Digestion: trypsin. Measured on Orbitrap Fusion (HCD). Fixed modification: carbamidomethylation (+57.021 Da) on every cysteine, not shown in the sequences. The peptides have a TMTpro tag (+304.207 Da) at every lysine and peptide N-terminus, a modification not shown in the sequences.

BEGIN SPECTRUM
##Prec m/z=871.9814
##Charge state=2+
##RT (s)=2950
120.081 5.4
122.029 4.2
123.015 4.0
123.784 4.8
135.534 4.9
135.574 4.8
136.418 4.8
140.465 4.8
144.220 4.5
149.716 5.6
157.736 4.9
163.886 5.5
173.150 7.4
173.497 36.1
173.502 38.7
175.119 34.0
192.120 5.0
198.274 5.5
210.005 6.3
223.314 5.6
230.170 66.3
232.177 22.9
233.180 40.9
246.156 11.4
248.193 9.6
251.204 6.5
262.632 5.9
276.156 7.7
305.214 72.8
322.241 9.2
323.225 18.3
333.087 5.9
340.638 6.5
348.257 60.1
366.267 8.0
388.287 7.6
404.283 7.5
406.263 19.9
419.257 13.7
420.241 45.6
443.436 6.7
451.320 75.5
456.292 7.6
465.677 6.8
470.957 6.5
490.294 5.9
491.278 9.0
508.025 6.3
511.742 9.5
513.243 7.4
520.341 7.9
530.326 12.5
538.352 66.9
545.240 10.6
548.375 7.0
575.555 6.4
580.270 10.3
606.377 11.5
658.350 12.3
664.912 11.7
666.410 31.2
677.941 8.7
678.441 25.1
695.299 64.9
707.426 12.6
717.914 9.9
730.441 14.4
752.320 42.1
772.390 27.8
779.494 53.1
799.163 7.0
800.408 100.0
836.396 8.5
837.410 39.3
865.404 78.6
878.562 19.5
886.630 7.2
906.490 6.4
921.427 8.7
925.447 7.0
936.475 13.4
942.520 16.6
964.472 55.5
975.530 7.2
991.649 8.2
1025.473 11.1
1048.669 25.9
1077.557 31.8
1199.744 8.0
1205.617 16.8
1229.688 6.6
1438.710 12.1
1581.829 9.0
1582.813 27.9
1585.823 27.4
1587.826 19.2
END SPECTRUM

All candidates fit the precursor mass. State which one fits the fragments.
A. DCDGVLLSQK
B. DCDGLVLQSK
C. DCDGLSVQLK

Choice B (DCDGLVLQSK).

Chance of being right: 0.99
Fragment ions: 451.320 -> y1, 538.352 -> y2, 666.410 -> y3, 779.494 -> y4, 878.562 -> y5, 991.649 -> y6, 1048.669 -> y7, 420.241 -> b1, 580.270 -> b2, 695.299 -> b3, 752.320 -> b4, 865.404 -> b5, 964.472 -> b6, 1077.557 -> b7, 1205.617 -> b8, 520.341 -> y2-H2O, 837.410 -> a5, 936.475 -> a6, 333.087 -> int CDG, 305.214 -> cleaved tag